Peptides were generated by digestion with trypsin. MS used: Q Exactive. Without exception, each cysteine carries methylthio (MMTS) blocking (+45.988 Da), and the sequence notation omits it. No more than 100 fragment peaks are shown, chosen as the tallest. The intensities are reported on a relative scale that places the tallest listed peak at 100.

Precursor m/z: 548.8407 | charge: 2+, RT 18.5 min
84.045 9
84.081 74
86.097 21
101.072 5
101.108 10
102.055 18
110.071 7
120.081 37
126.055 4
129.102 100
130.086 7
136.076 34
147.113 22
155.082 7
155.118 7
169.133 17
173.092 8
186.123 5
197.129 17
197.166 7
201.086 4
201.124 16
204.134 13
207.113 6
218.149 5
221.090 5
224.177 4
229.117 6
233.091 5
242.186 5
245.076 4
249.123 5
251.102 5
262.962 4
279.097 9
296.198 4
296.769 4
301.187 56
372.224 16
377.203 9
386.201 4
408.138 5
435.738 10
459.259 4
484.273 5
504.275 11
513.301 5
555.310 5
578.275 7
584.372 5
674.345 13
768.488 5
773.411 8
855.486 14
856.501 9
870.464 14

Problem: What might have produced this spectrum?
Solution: KIAEAIVAPGK (confident, 99%)

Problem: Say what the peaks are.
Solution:
147.113  y_1
204.134  y_2
301.187  y_3
372.224  y_4
584.372  y_6
855.486  y_9
242.186  b_2
513.301  b_5
129.102  y_1-H2O
130.086  y_1-NH3
186.123  y_2-H2O
224.177  b_2-H2O
296.198  b_3-NH3
101.108  a_1
84.045  imm. E-H2O
84.081  imm. K-NH3
86.097  imm. L/I
102.055  imm. E

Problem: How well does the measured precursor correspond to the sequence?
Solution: The error is +1.5 ppm, given a calculated m/z of 548.8399.